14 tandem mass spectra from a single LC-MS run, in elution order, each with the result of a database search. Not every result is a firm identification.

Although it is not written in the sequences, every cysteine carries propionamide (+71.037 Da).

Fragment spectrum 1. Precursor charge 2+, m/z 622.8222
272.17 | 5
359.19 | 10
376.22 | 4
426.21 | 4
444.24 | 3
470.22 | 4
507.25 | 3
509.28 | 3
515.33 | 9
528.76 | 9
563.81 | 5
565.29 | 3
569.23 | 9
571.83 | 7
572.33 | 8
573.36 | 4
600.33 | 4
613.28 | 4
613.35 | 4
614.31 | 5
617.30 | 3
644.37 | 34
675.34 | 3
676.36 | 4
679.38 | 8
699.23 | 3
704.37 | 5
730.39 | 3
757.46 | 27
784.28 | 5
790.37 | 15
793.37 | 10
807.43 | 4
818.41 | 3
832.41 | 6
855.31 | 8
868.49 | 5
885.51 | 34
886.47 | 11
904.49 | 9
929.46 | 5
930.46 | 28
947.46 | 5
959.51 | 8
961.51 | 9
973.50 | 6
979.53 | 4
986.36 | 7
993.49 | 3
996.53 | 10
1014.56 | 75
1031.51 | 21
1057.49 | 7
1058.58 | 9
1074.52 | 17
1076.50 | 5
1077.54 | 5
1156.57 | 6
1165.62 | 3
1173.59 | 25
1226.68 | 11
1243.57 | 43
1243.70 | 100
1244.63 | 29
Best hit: APDGPQSGFQLK (0.90)
Calculated mass: 1243.6197 Da
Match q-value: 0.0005
Neutral mass: 1243.630 Da
Residues the ladder does not order: P2-D3, S7-K12
Peak annotations:
* 679.38 = y_6
* 807.43 = y_7
* 904.49 = y_8
* 961.51 = y_9
* 1173.59 = y_11
* 886.47 = y_8-H2O
* 1156.57 = y_11-NH3
* 614.31 = precursor-NH3++
* 1244.63 = precursor

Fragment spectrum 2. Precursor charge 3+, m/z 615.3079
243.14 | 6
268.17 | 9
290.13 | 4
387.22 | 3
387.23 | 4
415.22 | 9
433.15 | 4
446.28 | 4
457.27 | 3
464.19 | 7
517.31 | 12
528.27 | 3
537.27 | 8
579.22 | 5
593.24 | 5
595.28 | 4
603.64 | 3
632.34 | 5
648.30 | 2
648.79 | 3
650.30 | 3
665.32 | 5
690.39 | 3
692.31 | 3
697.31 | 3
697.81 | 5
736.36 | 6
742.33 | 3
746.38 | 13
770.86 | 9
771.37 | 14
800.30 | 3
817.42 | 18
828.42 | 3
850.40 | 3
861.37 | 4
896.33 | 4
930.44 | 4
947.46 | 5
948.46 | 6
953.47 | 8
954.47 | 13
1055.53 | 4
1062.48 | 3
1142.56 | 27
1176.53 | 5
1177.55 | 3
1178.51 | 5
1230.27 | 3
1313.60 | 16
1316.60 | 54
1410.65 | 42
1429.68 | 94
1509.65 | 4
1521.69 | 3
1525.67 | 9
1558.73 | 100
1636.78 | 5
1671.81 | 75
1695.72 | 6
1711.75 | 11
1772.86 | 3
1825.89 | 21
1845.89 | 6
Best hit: ATIELCSTHANDASALR (0.99)
Calculated mass: 1842.8894 Da
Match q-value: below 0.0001
Neutral mass: 1842.902 Da
Residues the ladder does not order: S14-R17
Peak annotations:
* 446.28 = y_4
* 517.31 = y_5
* 632.34 = y_6
* 746.38 = y_7
* 817.42 = y_8
* 954.47 = y_9
* 1055.53 = y_10
* 528.27 = y_10++
* 1142.56 = y_11
* 1316.60 = y_12
* 1429.68 = y_13
* 1558.73 = y_14
* 1671.81 = y_15
* 1772.86 = y_16
* 415.22 = b_4
* 770.86 = y_14-H2O++
* 268.17 = b_3-H2O
* 771.37 = b_7-H2O
* 387.22 = a_4
* 457.27 = internal-TIEL

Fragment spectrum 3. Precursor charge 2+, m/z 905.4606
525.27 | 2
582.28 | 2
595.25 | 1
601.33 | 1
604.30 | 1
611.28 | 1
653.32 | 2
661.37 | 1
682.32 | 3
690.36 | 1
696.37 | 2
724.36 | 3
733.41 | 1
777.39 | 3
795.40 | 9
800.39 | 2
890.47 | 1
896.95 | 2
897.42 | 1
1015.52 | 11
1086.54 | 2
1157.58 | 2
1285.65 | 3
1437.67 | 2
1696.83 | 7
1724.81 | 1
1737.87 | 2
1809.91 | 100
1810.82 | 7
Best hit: LPGQEGAAAPGEAGAVCLK (0.90)
Calculated mass: 1808.9091 Da
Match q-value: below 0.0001
Neutral mass: 1808.907 Da
Residues the ladder does not order: G3-E5, P10-A13, G14-K19
Peak annotations:
* 661.37 = y_6
* 1015.52 = y_10
* 1086.54 = y_11
* 1157.58 = y_12
* 1285.65 = y_14
* 800.39 = y_17++
* 1696.83 = y_18
* 525.27 = b_5
* 582.28 = b_6
* 653.32 = b_7
* 724.36 = b_8
* 795.40 = b_9
* 777.39 = b_9-H2O
* 696.37 = a_8
* 896.95 = precursor-NH3++
* 1809.91 = precursor

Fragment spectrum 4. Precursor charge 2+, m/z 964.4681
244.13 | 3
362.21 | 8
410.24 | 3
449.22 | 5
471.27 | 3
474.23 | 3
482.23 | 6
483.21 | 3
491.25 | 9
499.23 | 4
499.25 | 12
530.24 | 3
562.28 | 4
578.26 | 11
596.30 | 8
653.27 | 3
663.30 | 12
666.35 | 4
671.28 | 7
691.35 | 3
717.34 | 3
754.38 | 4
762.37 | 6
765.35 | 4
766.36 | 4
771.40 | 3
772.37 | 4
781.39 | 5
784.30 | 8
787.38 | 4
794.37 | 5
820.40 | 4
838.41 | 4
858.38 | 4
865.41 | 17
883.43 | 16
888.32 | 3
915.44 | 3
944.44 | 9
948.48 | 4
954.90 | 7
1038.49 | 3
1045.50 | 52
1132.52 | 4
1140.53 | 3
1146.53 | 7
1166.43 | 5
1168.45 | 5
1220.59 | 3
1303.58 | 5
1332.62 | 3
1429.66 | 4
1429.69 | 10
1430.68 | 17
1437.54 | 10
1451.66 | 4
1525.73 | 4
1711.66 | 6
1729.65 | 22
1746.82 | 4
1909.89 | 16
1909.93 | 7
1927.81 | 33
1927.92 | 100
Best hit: VIGDNPWTPEQLEQCK (0.99)
Calculated mass: 1926.9146 Da
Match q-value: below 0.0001
Neutral mass: 1926.922 Da
Residues the ladder does not order: V1-I2, G3-D4, P9-Q11, Q14-K16
Peak annotations:
* 449.22 = y_3
* 578.26 = y_4
* 691.35 = y_5
* 1045.50 = y_8
* 1146.53 = y_9
* 1332.62 = y_10
* 1429.69 = y_11
* 772.37 = y_12++
* 858.38 = y_14++
* 499.25 = b_5
* 596.30 = b_6
* 883.43 = b_8
* 1525.73 = y_12-H2O
* 482.23 = b_5-NH3
* 765.35 = b_7-NH3
* 865.41 = b_8-H2O
* 1927.92 = precursor

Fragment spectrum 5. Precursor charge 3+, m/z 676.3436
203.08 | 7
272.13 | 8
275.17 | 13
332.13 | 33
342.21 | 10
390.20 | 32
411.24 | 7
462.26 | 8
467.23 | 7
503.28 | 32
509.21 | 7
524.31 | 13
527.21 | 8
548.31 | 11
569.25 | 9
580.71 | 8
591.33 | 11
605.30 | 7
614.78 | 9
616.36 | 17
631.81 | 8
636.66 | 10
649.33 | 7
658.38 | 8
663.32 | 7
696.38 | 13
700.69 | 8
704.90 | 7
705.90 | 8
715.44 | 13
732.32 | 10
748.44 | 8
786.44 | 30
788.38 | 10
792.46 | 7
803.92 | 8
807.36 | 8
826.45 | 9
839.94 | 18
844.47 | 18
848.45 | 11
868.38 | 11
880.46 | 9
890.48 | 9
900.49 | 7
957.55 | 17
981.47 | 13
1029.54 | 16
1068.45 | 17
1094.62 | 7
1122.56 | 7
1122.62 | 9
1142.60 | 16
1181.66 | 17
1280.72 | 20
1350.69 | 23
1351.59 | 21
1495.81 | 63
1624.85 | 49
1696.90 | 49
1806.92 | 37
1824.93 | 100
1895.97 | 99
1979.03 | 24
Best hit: MAEAESQVSHLEVILDQK (0.99)
Calculated mass: 2026.0041 Da
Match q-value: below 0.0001
Neutral mass: 2026.009 Da
Residues the ladder does not order: Q17-K18
Peak annotations:
* 275.17 = y_2
* 390.20 = y_3
* 503.28 = y_4
* 616.36 = y_5
* 715.44 = y_6
* 844.47 = y_7
* 957.55 = y_8
* 1094.62 = y_9
* 1181.66 = y_10
* 591.33 = y_10++
* 1280.72 = y_11
* 704.90 = y_12++
* 1495.81 = y_13
* 1624.85 = y_14
* 848.45 = y_15++
* 1824.93 = y_16
* 1895.97 = y_17
* 203.08 = b_2
* 332.13 = b_3
* 696.38 = y_12-NH3++
* 803.92 = y_14-H2O++
* 839.94 = y_15-NH3++
* 1806.92 = y_16-H2O
* 527.21 = b_10-NH3++
* 467.23 = internal-SHLE

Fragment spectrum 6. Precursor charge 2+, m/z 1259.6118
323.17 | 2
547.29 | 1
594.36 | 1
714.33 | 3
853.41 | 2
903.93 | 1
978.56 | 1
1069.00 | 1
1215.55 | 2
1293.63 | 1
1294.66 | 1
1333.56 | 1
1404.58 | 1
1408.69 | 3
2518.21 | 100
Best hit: VVNAPIFHVNSDDPEAVMYVCK (0.60)
Neutral mass: 2517.209 Da
Peak annotations:
* 714.33 = y_5
* 594.36 = b_6
* 1408.69 = b_13
* 853.41 = b_16++
* 2518.21 = precursor

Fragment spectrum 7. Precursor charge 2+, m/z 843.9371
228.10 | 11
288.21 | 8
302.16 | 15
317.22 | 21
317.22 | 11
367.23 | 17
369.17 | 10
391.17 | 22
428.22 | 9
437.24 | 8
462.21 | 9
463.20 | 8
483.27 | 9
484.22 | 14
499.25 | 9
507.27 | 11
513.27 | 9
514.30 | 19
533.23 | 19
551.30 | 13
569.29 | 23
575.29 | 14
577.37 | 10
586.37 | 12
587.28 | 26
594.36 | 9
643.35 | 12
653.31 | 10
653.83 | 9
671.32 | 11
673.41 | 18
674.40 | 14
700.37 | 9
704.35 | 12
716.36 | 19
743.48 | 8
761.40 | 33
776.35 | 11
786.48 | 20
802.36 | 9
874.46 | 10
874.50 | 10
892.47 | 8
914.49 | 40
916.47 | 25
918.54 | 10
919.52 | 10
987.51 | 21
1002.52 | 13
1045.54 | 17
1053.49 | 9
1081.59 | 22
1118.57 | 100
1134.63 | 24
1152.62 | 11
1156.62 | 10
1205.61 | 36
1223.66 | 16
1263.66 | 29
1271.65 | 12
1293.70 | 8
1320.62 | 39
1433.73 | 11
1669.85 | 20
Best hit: VDVVCLASLSDPELR (0.90)
Calculated mass: 1685.8658 Da
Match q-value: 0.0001
Neutral mass: 1685.860 Da
Residues the ladder does not order: V1-C5, S8-L9, S10-D11, P12-R15
Peak annotations:
* 514.30 = y_4
* 716.36 = y_6
* 916.47 = y_8
* 987.51 = y_9
* 587.28 = b_5
* 700.37 = b_6
Further peaks fit a co-eluting peptide: AVMIDLEPTVVDEVR/2 at m/z 843.45, with b_3 302.16, b_6 643.35, y_10 1156.62, y_11 1271.65

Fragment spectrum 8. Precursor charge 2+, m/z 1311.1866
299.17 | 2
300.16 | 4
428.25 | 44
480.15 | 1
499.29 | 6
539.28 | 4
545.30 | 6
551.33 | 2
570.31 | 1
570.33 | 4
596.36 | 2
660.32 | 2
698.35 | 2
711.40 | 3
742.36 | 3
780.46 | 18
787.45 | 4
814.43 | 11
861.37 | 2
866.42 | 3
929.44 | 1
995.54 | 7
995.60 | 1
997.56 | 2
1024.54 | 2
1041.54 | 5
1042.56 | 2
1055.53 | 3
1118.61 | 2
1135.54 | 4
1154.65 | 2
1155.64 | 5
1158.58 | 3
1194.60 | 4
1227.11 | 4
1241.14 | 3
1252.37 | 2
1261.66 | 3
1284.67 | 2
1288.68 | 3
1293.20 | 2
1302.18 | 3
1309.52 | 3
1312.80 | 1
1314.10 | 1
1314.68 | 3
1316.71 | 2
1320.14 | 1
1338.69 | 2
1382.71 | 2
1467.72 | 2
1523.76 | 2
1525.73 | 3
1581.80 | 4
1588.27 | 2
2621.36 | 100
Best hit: VASSVEQLNIIEDEVSQPLAAPPSK (0.90)
Calculated mass: 2620.3596 Da
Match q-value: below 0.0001
Neutral mass: 2620.359 Da
Residues the ladder does not order: A2-L8, N9-I11, D13-V15, S16-Q17, P18-L19, P22-K25
Peak annotations:
* 428.25 = y_4
* 499.29 = y_5
* 570.33 = y_6
* 780.46 = y_8
* 995.54 = y_10
* 1338.69 = y_13
* 1467.72 = y_14
* 1261.66 = y_24++
* 814.43 = b_8
* 1154.65 = b_11
* 1024.54 = b_10-NH3
* 1302.18 = precursor-H2O++
* 2621.36 = precursor

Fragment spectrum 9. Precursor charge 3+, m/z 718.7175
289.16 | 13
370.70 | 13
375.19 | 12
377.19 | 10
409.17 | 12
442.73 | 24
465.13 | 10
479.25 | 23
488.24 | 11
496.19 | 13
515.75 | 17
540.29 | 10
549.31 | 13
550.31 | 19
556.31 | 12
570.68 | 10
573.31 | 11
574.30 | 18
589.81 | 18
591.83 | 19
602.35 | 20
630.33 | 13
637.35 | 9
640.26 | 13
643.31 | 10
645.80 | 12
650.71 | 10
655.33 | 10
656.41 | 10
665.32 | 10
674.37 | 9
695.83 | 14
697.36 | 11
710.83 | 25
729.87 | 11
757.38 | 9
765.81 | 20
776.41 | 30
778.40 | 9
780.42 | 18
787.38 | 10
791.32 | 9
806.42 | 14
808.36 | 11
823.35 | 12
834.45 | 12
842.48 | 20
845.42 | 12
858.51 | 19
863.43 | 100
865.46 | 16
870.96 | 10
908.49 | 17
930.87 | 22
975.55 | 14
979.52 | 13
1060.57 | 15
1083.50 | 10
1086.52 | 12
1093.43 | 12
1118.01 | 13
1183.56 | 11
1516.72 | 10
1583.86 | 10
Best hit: IQELSFSPYLISCTVINR (0.60)
Neutral mass: 2153.131 Da
Peak annotations:
* 289.16 = y_2
* 602.35 = y_5
* 776.41 = y_6
* 863.43 = y_7
* 845.42 = y_7-H2O
* 787.38 = b_7-H2O

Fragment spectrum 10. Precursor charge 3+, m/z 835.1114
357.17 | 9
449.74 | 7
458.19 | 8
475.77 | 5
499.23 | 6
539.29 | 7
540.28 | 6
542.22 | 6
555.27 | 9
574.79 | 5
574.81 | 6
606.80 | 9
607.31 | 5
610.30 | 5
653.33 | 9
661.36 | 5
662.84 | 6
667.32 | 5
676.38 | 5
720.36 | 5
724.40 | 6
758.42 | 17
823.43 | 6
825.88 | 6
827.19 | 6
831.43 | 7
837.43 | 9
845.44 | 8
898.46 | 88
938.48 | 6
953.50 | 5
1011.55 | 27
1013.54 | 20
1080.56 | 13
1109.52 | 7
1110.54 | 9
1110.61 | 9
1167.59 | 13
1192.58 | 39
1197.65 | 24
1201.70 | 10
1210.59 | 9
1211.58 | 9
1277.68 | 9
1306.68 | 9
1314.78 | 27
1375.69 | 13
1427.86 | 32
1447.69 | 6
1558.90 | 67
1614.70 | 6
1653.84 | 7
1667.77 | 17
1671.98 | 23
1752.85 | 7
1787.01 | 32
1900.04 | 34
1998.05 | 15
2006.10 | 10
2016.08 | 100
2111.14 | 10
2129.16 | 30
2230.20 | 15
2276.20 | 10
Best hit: LNPCPAGIIDQLSVIPNSNEPLK (0.90)
Calculated mass: 2502.3152 Da
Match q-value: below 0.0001
Neutral mass: 2502.312 Da
Residues the ladder does not order: L1-N2, P3-C4, P5-A6, G7-I8, I9-L12, P16-K23
Peak annotations:
* 898.46 = y_8
* 449.74 = y_8++
* 1011.55 = y_9
* 1110.61 = y_10
* 1197.65 = y_11
* 2276.20 = y_21
* 499.23 = b_4
* 667.32 = b_6
* 837.43 = b_8
* 1306.68 = b_12
* 1375.69 = b_13-H2O
* 542.22 = internal-PNSNE
* 610.30 = internal-PCPAGI

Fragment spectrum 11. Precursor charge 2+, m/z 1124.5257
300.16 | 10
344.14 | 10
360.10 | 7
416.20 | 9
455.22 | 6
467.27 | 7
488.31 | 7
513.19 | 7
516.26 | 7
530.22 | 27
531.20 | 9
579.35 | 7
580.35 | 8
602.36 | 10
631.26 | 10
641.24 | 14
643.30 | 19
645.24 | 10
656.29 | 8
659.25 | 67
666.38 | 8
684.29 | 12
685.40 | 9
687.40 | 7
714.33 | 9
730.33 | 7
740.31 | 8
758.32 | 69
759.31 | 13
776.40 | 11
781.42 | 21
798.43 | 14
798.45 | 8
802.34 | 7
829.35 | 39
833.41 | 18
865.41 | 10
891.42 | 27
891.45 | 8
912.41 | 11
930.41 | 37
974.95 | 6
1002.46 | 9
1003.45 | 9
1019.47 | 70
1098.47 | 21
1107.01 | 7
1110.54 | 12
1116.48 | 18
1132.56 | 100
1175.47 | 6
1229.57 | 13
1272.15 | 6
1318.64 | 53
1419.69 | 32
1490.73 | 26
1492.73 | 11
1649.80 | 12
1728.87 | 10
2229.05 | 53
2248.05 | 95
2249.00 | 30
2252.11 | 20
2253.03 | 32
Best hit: DIADDEVATWIQDCNDLLK (0.99)
Calculated mass: 2247.0365 Da
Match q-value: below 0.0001
Neutral mass: 2247.037 Da
Residues the ladder does not order: D1-A3, D16-K19
Peak annotations:
* 488.31 = y_4
* 602.36 = y_5
* 776.40 = y_6
* 891.42 = y_7
* 1019.47 = y_8
* 1132.56 = y_9
* 1318.64 = y_10
* 1419.69 = y_11
* 1490.73 = y_12
* 974.95 = y_16++
* 300.16 = b_3
* 530.22 = b_5
* 659.25 = b_6
* 758.32 = b_7
* 829.35 = b_8
* 930.41 = b_9
* 1116.48 = b_10
* 1229.57 = b_11
* 1002.46 = y_8-NH3
* 641.24 = b_6-H2O
* 740.31 = b_7-H2O
* 1098.47 = b_10-H2O
* 631.26 = a_6
* 730.33 = a_7
* 2248.05 = precursor
* 360.10 = internal-DDE

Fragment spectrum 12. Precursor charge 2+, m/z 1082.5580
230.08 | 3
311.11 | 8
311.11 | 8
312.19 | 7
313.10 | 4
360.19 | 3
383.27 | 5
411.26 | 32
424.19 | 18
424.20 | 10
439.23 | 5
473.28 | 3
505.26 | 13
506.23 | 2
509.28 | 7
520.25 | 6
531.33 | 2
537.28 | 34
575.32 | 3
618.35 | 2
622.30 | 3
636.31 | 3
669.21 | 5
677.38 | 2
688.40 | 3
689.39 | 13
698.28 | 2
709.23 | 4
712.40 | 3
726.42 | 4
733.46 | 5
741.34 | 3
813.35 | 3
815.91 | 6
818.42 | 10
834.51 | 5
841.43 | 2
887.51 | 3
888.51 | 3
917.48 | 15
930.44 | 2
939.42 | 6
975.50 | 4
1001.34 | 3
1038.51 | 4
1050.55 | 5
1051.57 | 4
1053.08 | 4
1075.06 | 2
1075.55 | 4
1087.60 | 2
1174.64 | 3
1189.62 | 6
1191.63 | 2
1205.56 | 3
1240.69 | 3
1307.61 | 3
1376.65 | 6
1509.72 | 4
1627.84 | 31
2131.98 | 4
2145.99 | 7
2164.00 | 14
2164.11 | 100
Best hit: YM[Oxidation]LLPNQVWDSIIQQATK (0.90)
Calculated mass: 2163.1034 Da
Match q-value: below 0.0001
Neutral mass: 2163.101 Da
Residues the ladder does not order: Y1-M2, P5-V8, W9-D10, S11-I12, Q14-K18
Peak annotations:
* 575.32 = y_5
* 688.40 = y_6
* 888.51 = y_8
* 1189.62 = y_10
* 1627.84 = y_14
* 311.11 = b_2
* 424.19 = b_3
* 537.28 = b_4
* 975.50 = b_8
* 360.19 = b_3-CH4SO
* 473.28 = b_4-CH4SO
* 509.28 = a_4
* 2164.11 = precursor
* 439.23 = internal-PNQV

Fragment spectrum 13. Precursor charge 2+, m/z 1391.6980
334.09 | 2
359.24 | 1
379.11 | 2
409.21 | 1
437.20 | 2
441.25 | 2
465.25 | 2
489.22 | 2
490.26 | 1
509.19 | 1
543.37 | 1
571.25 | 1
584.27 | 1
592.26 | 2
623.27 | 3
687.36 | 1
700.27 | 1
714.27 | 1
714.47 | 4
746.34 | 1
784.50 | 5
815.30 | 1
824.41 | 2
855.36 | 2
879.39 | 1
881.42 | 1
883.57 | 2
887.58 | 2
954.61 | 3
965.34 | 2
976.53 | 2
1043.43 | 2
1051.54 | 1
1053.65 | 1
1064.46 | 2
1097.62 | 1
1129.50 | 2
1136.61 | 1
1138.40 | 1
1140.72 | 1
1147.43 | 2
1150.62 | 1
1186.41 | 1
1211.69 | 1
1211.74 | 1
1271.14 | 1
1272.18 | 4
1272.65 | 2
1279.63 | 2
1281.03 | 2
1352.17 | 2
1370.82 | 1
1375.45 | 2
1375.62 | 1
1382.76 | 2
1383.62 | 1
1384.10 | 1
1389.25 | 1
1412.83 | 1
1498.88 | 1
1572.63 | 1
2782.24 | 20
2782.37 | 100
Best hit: NQYCTFNDDIQGTASVAVAGLLAALR (0.90)
Calculated mass: 2781.3756 Da
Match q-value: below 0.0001
Neutral mass: 2781.381 Da
Residues the ladder does not order: N1-T13, S15-V16, A19-L21, L22-A23, A24-R26
Peak annotations:
* 359.24 = y_3
* 543.37 = y_5
* 784.50 = y_8
* 883.57 = y_9
* 954.61 = y_10
* 1140.72 = y_12
* 1211.74 = y_13

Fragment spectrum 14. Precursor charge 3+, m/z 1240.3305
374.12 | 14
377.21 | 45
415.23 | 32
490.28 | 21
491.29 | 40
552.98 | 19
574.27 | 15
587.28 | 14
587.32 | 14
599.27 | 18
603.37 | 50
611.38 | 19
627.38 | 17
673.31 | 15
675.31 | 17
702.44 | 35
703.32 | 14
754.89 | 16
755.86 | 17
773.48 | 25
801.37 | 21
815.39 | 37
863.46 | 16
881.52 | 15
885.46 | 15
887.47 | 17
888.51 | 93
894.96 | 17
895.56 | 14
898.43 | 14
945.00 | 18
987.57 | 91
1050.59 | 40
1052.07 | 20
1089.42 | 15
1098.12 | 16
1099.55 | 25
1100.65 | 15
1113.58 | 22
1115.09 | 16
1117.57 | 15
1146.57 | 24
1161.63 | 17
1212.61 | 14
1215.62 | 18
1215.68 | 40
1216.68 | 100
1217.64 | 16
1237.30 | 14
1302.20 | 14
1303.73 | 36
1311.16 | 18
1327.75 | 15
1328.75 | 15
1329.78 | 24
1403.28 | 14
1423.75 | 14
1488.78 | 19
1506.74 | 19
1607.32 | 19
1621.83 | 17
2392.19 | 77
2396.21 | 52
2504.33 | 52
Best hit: VTGEEWLVTTVGAYLPAVFEEVLDLVDAVILTEK (0.90)
Calculated mass: 3717.9645 Da
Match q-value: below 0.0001
Neutral mass: 3717.970 Da
Residues the ladder does not order: V1-L7, G12-Y14, P16-V22, T32-K34
Peak annotations:
* 377.21 = y_3
* 490.28 = y_4
* 603.37 = y_5
* 702.44 = y_6
* 773.48 = y_7
* 888.51 = y_8
* 987.57 = y_9
* 1100.65 = y_10
* 1215.68 = y_11
* 1328.75 = y_12
* 1050.59 = y_19++
* 1302.20 = y_24++
* 1403.28 = y_26++
* 815.39 = b_7
* 1215.62 = b_11
* 1506.74 = b_14
* 2504.33 = b_23
* 1098.12 = y_20-H2O++
* 415.23 = internal-PAVF

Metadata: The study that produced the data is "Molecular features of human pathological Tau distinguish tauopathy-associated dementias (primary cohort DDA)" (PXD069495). The sample is from Homo sapiens. Recorded for this sample: material: cerebral cortex; clinical group: chronic traumatic encephalopathy; extract: sarkosyl-insoluble fraction. The sample was digested using trypsin. The instrument in this experiment was timsTOF Pro.